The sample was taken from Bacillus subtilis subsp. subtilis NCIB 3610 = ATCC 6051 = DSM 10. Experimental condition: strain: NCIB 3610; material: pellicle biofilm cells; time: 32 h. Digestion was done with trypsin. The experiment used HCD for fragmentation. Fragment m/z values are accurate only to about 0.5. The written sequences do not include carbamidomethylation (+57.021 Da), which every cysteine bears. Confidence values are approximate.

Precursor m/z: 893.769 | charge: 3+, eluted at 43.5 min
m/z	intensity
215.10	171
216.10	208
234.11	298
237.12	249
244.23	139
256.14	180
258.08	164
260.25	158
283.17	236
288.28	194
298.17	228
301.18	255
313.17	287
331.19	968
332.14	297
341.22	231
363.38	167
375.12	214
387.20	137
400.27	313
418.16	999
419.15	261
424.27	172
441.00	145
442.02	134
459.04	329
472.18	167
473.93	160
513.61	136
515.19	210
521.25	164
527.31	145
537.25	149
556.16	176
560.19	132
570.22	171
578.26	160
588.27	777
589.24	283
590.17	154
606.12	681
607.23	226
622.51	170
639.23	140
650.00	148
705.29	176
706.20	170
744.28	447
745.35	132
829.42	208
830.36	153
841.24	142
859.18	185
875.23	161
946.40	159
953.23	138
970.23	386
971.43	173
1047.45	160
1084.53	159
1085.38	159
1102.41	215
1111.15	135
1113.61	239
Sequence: ASDGKFPGGETLTYGLDQ[Ammonia-loss]DGVGISPSK, outside chance, 35%; else another sequence or form, favoured, 65%
Precursor neutral mass: 2678.285 Da
What each peak is:
215.10	171	?
216.10	208	y2-H2O
234.11	298	y2
237.12	249	?
244.23	139	?
256.14	180	?
258.08	164	?
260.25	158	?
283.17	236	?
288.28	194	?
298.17	228	?
301.18	255	?
313.17	287	y3-H2O or b4-H2O
331.19	968	y3
332.14	297	?
341.22	231	?
363.38	167	?
375.12	214	?
387.20	137	?
400.27	313	?
418.16	999	y4
419.15	261	y4 isotope
424.27	172	?
441.00	145	?
442.02	134	?
459.04	329	b5
472.18	167	?
473.93	160	b10²⁺
513.61	136	?
515.19	210	?
521.25	164	?
527.31	145	?
537.25	149	?
556.16	176	?
560.19	132	?
570.22	171	y6-H2O
578.26	160	?
588.27	777	y6
589.24	283	y6 isotope
590.17	154	?
606.12	681	b6
607.23	226	b6 isotope
622.51	170	?
639.23	140	?
650.00	148	?
705.29	176	?
706.20	170	?
744.28	447	y8
745.35	132	y8 isotope
829.42	208	?
830.36	153	?
841.24	142	y25³⁺ or y9-H2O
859.18	185	?
875.23	161	?
946.40	159	b10
953.23	138	?
970.23	386	y10
971.43	173	?
1047.45	160	b11
1084.53	159	?
1085.38	159	y11
1102.41	215	?
1111.15	135	y22²⁺
1113.61	239	?